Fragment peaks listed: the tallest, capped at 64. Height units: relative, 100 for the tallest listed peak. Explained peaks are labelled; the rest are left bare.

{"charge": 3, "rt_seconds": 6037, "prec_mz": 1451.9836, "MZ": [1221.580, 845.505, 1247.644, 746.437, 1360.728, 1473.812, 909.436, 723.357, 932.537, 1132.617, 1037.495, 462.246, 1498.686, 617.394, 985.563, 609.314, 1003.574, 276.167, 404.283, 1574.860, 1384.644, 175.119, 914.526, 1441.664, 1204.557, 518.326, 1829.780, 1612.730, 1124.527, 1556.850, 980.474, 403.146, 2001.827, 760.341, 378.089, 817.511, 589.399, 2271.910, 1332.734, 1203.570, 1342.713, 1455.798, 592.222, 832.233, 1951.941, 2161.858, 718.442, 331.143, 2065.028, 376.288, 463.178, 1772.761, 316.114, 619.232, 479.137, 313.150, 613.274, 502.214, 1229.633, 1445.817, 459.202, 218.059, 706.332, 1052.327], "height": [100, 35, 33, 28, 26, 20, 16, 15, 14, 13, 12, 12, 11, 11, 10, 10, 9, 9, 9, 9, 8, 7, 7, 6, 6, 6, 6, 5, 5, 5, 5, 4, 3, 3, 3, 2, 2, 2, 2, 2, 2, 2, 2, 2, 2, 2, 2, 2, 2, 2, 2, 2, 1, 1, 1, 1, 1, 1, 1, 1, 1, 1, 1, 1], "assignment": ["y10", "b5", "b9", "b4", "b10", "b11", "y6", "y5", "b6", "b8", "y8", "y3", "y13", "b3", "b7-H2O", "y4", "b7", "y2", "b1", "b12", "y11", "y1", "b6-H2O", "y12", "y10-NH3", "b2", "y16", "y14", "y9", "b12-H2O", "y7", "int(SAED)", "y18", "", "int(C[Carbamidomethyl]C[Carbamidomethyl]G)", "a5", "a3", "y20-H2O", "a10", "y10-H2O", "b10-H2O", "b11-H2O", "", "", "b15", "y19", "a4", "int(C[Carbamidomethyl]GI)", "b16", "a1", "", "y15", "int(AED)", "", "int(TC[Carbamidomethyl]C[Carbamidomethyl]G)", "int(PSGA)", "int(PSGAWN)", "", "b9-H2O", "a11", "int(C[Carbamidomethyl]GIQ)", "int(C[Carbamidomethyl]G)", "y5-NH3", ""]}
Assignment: [TMTpro]-VNVEVSAEDLLTC[Carbamidomethyl]C[Carbamidomethyl]GIQC[Carbamidomethyl]GDGC[Carbamidomethyl]NGGYPSGAWNFWTR
Posterior probability: 0.99
Alternatives: n/a
Calculated monoisotopic mass: 4352.9308 Da | Error: -0.4 ppm | Explained intensity: 98% | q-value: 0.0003 | Precursor neutral mass: 4352.929 Da | Stretches of unproven order: C13-G15, G19-D20

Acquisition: Sampled organism(s): Rattus norvegicus. The protease used was trypsin. Instrument | Q Exactive HF.